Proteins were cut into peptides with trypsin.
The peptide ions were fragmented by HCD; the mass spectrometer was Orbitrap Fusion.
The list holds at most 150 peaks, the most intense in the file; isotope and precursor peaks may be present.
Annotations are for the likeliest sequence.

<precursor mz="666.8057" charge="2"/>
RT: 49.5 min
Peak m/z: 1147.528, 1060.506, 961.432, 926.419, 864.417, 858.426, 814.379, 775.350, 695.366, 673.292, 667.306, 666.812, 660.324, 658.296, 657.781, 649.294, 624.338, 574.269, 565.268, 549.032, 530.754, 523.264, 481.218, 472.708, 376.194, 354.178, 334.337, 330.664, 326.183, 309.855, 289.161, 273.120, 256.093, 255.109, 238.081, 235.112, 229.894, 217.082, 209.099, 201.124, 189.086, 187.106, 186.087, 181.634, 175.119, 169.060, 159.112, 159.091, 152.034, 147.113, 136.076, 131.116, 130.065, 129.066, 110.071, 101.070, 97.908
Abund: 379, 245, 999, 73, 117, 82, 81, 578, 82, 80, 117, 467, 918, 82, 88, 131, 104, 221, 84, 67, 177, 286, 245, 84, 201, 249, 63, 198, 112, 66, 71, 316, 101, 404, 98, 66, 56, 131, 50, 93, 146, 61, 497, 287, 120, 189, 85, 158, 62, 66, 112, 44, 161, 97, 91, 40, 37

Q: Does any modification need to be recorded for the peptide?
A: Nope.

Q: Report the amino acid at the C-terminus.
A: Arginine, i.e. R.

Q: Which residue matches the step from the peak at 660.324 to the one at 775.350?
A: Difference 115.026, in line with aspartate (D) (residue mass 115.027).

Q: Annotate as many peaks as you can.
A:
* 175.119 = y1 +R
* 289.161 = y2 +N
* 376.194 = y3 +S
* 523.264 = y4 +F
* 660.324 = y5 +H
* 330.664 = y5²⁺
* 775.350 = y6 +D
* 961.432 = y7 +W
* 481.218 = y7²⁺
* 1060.506 = y8 +V
* 530.754 = y8²⁺
* 1147.528 = y9 +S
* 574.269 = y9²⁺
* 186.087 = b2 +GQ
* 273.120 = b3 +S
* 673.292 = b6 +VWD
* 472.708 = y7-NH3²⁺
* 565.268 = y9-H2O²⁺
* 169.060 = b2-NH3
* 255.109 = b3-H2O
* 256.093 = b3-NH3
* 354.178 = b4-H2O
* 658.296 = prec-NH3²⁺
* 666.812 = prec²⁺
* 159.112 = SV-CO internal
* 187.106 = SV internal
* 101.070 = Q immonium
* 110.071 = H immonium
* 159.091 = W immonium

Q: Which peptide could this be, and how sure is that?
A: GQSVWDHFSNR (0.99)

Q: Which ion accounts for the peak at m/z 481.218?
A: m/z 481.218 is y7²⁺: the last 7 residues (WDHFSNR), charge 2+.